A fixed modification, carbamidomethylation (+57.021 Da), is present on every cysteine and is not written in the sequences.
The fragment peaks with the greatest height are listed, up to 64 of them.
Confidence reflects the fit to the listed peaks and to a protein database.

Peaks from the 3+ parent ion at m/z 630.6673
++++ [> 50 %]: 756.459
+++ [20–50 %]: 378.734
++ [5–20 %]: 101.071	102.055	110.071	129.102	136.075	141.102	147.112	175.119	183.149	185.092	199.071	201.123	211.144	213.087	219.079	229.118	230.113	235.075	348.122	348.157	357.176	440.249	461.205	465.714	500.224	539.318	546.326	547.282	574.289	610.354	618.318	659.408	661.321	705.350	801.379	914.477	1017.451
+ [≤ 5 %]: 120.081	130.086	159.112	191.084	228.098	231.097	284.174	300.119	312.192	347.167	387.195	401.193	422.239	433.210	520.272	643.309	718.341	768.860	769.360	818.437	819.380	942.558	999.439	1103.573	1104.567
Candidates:
1. M[Oxidation]AEILSGTESVPLTQVAK (very high)
Elemental formula: C81H140N20O29S
Theoretical neutral mass: 1888.9816 Da
Matched intensity: 65%
Cleavages seen: 12 of 17
Protein match: Titin (TTN, Q8WZ42)
Protein's organism: Homo sapiens
Precursor neutral mass: 1888.980 Da
Residues whose order the peaks leave open: M1-A2, T8-E9, S10-V11, T14-Q15, V16-A17
Peaks accounted for: 101.071 (imm. Q), 102.055 (imm. E), 129.102 (y(1)-H2O), 130.086 (y(1)-NH3), 147.112 (y(1)), 159.112 (y(3)^2), 183.149 (int PL-CO), 191.084 (a(2)), 201.123 (y(2)-NH3), 211.144 (int PL), 213.087 (int TE-H2O), 219.079 (b(2)), 230.113 (int TQ), 231.097 (int TE), 312.192 (int PLT), 348.122 (b(3)), 378.734 (y(7)^2), 433.210 (a(4)), 440.249 (int PLTQ), 461.205 (b(4)), 539.318 (int PLTQV), 546.326 (y(5)), 574.289 (b(5)), 610.354 (int PLTQVA), 643.309 (b(6)-H2O), 659.408 (y(6)), 661.321 (b(6)), 718.341 (b(7)), 756.459 (y(7)), 801.379 (b(8)-H2O), 942.558 (y(9)), 1017.451 (b(10)-H2O)

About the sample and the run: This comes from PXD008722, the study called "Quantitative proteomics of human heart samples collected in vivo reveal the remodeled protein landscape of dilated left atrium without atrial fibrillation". Sample source (organism): Homo sapiens. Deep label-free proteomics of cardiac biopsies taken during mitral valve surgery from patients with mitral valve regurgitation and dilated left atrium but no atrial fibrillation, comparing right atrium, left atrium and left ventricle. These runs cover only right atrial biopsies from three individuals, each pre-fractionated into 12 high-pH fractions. Sample details: material: right atrium biopsy; clinical group: mitral valve regurgitation; fraction: 12. The digest was prepared with trypsin. Measured on Q Exactive (HCD).